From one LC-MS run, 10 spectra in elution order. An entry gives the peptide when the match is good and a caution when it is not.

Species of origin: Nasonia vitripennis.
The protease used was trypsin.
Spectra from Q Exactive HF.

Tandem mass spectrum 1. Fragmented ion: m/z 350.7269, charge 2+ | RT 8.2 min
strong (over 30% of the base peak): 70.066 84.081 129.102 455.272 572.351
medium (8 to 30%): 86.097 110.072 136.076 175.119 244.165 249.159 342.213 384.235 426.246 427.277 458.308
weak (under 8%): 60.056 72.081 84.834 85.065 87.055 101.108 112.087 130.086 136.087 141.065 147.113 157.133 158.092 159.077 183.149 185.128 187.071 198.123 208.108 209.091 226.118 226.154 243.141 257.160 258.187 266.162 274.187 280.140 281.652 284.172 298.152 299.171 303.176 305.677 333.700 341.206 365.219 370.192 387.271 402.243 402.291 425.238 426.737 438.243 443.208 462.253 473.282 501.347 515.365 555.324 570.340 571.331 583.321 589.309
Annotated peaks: none
ID: unidentified

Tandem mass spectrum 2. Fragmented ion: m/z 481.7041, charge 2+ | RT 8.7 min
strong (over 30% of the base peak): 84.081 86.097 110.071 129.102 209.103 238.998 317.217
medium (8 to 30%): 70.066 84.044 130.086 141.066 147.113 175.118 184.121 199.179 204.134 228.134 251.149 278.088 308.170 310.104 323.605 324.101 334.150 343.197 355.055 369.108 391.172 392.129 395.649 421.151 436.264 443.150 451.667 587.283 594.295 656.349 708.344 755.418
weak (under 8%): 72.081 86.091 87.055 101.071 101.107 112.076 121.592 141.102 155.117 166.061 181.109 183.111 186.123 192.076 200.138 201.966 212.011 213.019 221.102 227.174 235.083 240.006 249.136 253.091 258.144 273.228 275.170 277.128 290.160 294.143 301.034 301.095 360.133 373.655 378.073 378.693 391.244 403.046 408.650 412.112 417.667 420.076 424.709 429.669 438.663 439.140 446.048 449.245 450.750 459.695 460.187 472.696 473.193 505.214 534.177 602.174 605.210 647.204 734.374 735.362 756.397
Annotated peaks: none
ID: none found

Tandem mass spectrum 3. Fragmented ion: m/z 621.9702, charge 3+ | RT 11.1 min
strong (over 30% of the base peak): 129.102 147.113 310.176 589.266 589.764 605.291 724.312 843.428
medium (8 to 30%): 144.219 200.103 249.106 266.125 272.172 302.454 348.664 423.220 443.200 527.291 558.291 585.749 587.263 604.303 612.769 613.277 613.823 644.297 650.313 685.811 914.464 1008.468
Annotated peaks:
| m/z | ion |
|---|---|
| 249.11 | y2+ |
| 843.43 | y7+ |
| 443.20 | b4+ |
| 587.26 | b6+ |
| 724.31 | b7+ |
| 644.30 | b12++ |
| 685.81 | b13-H2O++ |
ID: NRGDGSHPISHETVKTE
Chance of being right: 90%
Competing matches: none found
Error: +0.9 ppm
Intensity explained: 20%
Source protein: Fatty acid desaturase domain-containing protein (100114997, A0A7M7GAP9)
Residues: 346-362

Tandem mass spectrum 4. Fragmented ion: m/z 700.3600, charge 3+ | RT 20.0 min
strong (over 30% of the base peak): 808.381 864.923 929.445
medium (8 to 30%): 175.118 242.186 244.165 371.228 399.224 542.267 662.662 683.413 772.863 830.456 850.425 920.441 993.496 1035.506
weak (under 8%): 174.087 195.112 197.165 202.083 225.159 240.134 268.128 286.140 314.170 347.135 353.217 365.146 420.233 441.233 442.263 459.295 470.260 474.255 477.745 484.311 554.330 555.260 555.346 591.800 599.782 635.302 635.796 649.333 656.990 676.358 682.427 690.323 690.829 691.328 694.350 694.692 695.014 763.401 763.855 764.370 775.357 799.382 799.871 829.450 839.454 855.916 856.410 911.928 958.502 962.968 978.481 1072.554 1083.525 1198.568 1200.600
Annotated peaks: none
ID: none found

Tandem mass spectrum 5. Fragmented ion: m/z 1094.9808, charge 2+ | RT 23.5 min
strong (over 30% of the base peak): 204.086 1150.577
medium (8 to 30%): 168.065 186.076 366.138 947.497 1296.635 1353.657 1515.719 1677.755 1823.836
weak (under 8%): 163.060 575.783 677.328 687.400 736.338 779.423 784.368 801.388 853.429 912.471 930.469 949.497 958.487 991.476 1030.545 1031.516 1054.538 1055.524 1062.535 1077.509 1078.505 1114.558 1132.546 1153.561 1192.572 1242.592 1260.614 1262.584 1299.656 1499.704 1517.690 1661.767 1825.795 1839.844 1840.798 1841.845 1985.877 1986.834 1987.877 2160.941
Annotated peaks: none
ID: none found

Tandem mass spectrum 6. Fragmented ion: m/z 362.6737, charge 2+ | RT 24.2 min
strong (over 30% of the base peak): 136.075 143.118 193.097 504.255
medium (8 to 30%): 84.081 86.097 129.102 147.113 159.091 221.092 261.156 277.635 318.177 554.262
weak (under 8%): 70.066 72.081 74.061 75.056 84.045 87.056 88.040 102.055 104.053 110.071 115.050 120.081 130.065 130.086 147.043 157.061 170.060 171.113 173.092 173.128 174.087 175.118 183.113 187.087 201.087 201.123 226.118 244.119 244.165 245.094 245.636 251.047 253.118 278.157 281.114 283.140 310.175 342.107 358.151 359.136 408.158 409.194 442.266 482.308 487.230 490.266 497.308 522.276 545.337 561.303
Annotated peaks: none
ID: no reliable match

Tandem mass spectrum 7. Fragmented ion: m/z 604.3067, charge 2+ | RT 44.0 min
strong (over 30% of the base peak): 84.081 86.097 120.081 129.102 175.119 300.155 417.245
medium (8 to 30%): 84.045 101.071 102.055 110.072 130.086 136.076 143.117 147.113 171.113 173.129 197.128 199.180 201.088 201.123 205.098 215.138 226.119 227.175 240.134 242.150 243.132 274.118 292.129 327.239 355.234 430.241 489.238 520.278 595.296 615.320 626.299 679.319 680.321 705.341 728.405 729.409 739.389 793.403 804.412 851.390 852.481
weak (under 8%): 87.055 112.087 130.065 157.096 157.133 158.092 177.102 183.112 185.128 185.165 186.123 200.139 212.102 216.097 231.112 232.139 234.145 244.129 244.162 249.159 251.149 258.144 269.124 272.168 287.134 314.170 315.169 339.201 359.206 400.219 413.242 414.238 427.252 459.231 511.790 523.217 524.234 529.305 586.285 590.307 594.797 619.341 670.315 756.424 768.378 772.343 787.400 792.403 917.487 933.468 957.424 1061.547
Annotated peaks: none
ID: no reliable match

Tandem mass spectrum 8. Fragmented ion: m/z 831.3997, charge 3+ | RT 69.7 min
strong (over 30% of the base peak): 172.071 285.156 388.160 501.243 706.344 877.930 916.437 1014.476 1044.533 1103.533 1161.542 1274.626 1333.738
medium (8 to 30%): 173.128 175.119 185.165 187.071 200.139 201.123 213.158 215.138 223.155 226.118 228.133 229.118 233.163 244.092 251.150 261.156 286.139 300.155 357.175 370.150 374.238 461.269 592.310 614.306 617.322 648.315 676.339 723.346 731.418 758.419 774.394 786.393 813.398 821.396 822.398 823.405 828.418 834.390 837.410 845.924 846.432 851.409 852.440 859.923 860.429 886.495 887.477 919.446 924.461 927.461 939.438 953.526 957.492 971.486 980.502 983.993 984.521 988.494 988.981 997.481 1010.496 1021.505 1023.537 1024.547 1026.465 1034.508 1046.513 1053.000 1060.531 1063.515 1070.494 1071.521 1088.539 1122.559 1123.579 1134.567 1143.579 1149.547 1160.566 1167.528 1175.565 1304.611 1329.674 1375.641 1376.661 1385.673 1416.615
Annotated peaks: none
ID: none found

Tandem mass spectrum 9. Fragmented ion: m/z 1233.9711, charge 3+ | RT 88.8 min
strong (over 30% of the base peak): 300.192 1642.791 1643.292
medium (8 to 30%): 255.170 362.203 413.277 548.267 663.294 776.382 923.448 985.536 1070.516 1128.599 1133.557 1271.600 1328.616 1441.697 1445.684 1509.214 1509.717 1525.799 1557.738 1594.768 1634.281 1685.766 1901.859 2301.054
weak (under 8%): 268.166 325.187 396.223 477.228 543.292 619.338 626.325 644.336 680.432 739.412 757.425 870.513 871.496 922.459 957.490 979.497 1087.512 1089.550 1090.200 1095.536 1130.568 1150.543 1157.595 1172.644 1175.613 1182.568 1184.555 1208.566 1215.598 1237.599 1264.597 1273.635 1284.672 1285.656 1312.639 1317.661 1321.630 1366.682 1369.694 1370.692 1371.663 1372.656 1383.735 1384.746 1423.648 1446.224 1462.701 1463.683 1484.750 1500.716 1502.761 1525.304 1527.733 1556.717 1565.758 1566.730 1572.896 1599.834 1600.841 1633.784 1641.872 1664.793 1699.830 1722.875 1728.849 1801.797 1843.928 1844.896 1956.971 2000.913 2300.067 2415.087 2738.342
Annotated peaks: none
ID: no reliable match

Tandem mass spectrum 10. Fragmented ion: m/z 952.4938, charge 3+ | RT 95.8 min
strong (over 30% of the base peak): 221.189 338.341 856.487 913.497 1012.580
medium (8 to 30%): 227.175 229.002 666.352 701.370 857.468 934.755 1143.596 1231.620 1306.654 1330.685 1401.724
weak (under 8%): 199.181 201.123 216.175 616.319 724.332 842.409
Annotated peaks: none
ID: none found